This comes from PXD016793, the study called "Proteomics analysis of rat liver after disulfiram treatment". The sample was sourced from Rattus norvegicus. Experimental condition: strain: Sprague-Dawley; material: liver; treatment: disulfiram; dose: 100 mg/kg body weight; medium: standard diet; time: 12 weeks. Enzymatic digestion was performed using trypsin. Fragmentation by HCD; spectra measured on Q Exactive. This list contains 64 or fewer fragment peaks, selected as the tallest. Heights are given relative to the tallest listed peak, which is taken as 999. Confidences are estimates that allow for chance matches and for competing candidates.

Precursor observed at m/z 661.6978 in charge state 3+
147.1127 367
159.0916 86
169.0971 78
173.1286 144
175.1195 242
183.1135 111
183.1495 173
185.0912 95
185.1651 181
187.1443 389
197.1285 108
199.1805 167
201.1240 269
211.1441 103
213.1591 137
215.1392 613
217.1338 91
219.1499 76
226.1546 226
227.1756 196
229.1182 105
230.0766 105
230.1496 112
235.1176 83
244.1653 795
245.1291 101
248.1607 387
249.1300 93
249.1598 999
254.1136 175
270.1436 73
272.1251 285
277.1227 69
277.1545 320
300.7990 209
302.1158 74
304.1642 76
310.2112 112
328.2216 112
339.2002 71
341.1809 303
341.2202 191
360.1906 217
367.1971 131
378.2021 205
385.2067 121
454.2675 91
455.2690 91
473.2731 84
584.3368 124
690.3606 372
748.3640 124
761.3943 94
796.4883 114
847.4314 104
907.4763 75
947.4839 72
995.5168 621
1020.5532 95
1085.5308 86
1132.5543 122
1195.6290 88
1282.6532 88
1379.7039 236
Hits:
1) YITLLPSSLPHAVVQ(+0.98)DTK (prob. 0.70)
2) none of these (prob. 0.30)
Neutral mass: 1982.072 Da
Peak annotations: 147.11 (y1), 248.16 (y2), 690.36 (y6), 761.39 (y7), 995.52 (y9), 1195.63 (y11), 1282.65 (y12), 1379.70 (y13), 277.15 (b2), 378.20 (b3), 230.15 (y2-18), 360.19 (b3-18), 473.27 (b4-18), 249.16 (a2), 254.11 (int(PSS-18)), 272.13 (int(PSS)), 310.21 (int(ITL-18)), 328.22 (int(ITL)), 385.21 (int(LPSS))